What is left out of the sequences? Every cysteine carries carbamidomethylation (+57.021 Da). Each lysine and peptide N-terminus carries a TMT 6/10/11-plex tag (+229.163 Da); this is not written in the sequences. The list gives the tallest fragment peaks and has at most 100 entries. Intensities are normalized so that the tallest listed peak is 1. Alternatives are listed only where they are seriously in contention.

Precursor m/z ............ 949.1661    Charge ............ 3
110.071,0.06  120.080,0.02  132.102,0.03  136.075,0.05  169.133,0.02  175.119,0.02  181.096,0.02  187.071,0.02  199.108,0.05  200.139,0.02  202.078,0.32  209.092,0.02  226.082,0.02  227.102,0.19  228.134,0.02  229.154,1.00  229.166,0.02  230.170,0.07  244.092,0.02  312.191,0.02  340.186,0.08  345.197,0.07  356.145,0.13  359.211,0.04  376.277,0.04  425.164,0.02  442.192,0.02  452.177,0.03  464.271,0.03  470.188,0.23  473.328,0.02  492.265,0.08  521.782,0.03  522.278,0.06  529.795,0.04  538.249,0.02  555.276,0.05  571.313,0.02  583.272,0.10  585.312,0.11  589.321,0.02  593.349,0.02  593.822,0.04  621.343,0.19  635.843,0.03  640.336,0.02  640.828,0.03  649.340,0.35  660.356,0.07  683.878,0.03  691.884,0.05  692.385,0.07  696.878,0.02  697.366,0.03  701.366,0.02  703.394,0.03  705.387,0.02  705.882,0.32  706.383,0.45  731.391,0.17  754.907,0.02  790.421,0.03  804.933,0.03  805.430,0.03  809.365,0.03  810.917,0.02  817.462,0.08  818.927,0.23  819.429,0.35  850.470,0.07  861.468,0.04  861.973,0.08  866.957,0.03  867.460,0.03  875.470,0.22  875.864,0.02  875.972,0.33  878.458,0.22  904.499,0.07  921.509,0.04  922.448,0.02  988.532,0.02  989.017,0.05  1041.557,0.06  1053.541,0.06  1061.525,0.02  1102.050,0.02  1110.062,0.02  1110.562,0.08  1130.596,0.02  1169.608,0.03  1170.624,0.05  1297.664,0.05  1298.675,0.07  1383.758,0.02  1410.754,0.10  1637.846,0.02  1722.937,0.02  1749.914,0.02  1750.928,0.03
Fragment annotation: y1 132.10 | y2 229.15 | b1 359.21 | b2 522.28 | b3 621.34 | b5 817.46 | b6 904.50 | b7 1041.56 | b8 1169.61 | b8^2 585.31 | b9 1297.66 | b9^2 649.34 | b10 1410.75 | b10^2 705.88 | b12^2 818.93 | b13 1749.91 | b13^2 875.47 | b15^2 988.53 | b17^2 1110.06 | y3-18 340.19 | b9-18^2 640.34 | b9-17^2 640.83 | b10-18^2 696.88 | b10-17^2 697.37 | b13-17^2 866.96 | a3 593.35 | int. GE 187.07 | int. PE-28 199.11 | int. NI-28 200.14 | int. PE-18 209.09 | int. EN-18 226.08 | int. PE 227.10 | int. NI 228.13 | int. EN 244.09 | int. PEE 356.15 | int. PEEN 470.19 | int. PEENI 583.27 | imm. H 110.07 | imm. Y 136.08 | intact tag 230.17 | b10^2 M+1 706.38 | b12^2 M+1 819.43 | b13-17^2 M+1 867.46 | b13^2 M+1 875.97 | b9 M+1 1298.68 | b13 M+1 1750.93
Peptide matches:
1) EYVPVSHQQLPEIPEENIVGEPL | high
Modifications: only the fixed ones; Monoisotopic mass: 2844.4748 Da; Precursor error: +0.6 ppm; Explained intensity: 69%; Backbone bonds with an ion: 15 of 22; Measured neutral mass: 2844.476 Da; Specificity: one end was not made by the enzyme; Residues the ladder does not order: P4-V5, P11-E12, P14-E15, E16-N17, I18-E21

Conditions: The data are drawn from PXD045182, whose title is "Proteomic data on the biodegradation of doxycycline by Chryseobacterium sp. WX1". The analysed material came from Chryseobacterium sp. P567. The sample: strain: WX1; material: cells; time: 24 h; medium: doxycycline degradation medium. The sample was digested using trypsin. Instrument = Orbitrap Exploris 480; fragmentation = HCD.